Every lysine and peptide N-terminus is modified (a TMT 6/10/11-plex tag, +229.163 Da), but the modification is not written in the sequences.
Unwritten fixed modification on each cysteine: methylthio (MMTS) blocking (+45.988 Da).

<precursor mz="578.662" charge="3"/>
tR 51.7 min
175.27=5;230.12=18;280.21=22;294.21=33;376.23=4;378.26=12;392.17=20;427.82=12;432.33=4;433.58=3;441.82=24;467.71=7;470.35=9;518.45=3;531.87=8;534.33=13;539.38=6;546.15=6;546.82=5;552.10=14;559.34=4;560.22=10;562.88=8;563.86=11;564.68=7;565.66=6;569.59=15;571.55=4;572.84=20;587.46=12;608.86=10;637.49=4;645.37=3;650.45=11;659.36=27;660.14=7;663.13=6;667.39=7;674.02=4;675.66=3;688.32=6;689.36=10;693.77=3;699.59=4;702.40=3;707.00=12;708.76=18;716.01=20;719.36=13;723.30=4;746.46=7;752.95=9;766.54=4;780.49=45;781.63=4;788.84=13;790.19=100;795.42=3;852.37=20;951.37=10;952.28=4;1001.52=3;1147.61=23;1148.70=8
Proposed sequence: KPVVGQCTIER, 0.90
Modified residues: only the fixed ones
Bonds covered: 9 of 10
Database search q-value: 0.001
Protein: Myoferlin (MYOF, Q9NZM1)
Protein's organism: Homo sapiens
Stretches of unproven order: P2-V3
Assigned peaks:
780.49 b10^2
294.21 b1^2
659.36 b8^2
441.82 b4^2
1147.61 y10
716.01 b9^2
852.37 y7
392.17 b3^2
572.84 precursor-H2O^3
534.33 b6^2
707.00 b9-H2O^2
587.46 b1
951.37 y8
608.86 b7^2
470.35 b5^2
1148.70 y10 iso1
175.27 y1
766.54 b3-NH3
952.28 y8 iso1
518.45 y4
795.42 y6

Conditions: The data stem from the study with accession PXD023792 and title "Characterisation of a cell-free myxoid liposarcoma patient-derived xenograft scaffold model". Sample origin: Homo sapiens. Sample details: material: decellularised tumour scaffold; clinical group: myxoid liposarcoma. Digested with trypsin. MS2 spectra: CID, acquired on Orbitrap Fusion. Expect fragment mass errors of up to 0.5 m/z.